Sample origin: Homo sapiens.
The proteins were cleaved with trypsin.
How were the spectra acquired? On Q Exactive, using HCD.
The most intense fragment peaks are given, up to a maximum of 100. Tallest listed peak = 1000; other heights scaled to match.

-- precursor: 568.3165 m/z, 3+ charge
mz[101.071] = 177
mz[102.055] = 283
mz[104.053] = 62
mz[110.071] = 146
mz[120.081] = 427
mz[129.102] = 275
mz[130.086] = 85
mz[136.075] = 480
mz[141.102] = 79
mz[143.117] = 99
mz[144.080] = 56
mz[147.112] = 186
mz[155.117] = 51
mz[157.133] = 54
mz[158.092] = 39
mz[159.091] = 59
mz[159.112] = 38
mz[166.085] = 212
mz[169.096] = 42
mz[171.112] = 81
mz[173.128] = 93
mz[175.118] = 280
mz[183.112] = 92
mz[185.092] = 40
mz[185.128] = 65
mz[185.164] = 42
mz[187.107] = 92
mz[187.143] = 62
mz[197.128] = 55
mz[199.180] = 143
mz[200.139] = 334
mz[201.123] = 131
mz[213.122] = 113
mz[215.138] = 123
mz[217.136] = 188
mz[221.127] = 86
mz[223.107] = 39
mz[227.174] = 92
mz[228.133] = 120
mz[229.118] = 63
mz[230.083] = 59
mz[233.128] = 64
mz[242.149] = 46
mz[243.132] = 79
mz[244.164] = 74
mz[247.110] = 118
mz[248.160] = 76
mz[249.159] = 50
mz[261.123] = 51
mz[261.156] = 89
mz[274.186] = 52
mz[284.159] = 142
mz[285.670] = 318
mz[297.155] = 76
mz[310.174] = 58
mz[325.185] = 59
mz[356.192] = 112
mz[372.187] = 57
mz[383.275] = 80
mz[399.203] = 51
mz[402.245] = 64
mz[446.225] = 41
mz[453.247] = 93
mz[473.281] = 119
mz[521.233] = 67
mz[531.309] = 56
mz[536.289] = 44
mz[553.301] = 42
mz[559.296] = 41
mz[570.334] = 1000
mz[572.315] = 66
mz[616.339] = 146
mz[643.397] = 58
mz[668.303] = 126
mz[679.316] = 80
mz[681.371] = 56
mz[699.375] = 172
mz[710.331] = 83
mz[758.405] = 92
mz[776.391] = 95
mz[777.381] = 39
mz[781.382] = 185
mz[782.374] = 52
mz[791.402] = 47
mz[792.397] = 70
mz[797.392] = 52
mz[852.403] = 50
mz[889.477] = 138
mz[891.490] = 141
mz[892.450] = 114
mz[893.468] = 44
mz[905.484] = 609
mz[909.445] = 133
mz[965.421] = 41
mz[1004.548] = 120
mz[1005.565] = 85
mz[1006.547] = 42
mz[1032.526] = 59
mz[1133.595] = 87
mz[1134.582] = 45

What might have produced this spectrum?
1) ILRPYFDVEPAQVR, confident

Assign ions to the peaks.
{"101.071": "immonium Q", "102.055": "immonium E", "120.081": "immonium F", "136.075": "immonium Y", "158.092": "y1-NH3", "175.118": "y1", "199.180": "a2", "227.174": "b2", "274.186": "y2", "285.670": "y5^2", "297.155": "int. PAQ", "383.275": "b3", "402.245": "y3", "453.247": "b7^2", "473.281": "y4", "570.334": "y5", "681.371": "y6-H2O", "699.375": "y6", "905.484": "b7", "1004.548": "b8", "1133.595": "b9"}

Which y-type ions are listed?
y1, y2, y3, y4, y5 and y6.